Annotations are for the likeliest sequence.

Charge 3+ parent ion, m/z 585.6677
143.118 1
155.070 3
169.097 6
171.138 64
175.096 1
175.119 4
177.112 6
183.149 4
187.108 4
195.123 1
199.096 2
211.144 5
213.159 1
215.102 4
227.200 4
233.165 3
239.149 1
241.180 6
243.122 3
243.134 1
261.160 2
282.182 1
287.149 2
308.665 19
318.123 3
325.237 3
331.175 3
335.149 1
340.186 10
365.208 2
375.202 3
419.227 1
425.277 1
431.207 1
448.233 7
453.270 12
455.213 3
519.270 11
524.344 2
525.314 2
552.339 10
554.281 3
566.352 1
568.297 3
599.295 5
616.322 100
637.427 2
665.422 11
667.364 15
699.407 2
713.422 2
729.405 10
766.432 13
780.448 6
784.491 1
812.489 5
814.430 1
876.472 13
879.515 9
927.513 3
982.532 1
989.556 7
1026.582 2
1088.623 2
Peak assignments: y1 +R at 175.119; y2 +C[Carbamidomethyl] at 335.149; y3 +L at 448.233; y4 +A at 519.270; y5 +P at 616.322; y5^2 at 308.665; y6 +L at 729.405; y6^2 at 365.208; y7 +F at 876.472; y8 +L at 989.556; y9 +V at 1088.623; b2 +VD at 215.102; b5 +PLE at 554.281; b6 +L at 667.364; b7 +V at 766.432; b8 +L at 879.515; b9 +F at 1026.582; y2-NH3 at 318.123; y3-NH3 at 431.207; y5-NH3 at 599.295; y12-H2O^2 at 713.422; a2 at 187.108; internal PA at 169.097; internal PL-CO at 183.149; internal PL at 211.144; internal LV at 213.159; internal LF-CO at 233.165; internal LE at 243.134; internal LF at 261.160; internal LPA at 282.182; internal PLE at 340.186; internal PLEL at 453.270; internal DPLE at 455.213; internal PLELV at 552.339; internal PLELVL at 665.422
Potential peptides:
* VDPLELVLFLPALC[Carbamidomethyl]R | firm
PTMs: carbamidomethylation on C14
Chemical formula: C82H135N19O21S
Theoretical neutral mass: 1753.9801 Da
Mass error: +0.7 ppm
Intensity explained: 69%
Backbone bonds with an ion: 11 of 14
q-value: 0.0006
Neutral mass: 1753.981 Da
Residues the ladder does not order: V1-D2, P3-E5

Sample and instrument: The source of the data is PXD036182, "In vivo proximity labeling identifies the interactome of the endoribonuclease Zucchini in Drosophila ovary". Derived from Drosophila melanogaster. Sample details: material: ovary; genotype: transgenic Zucchini-TurboID; treatment: bait: Zucchini-TurboID; extract: streptavidin-enriched biotinylated peptides. Proteolytic enzyme: trypsin. Instrument: Orbitrap Eclipse (fragmentation by HCD).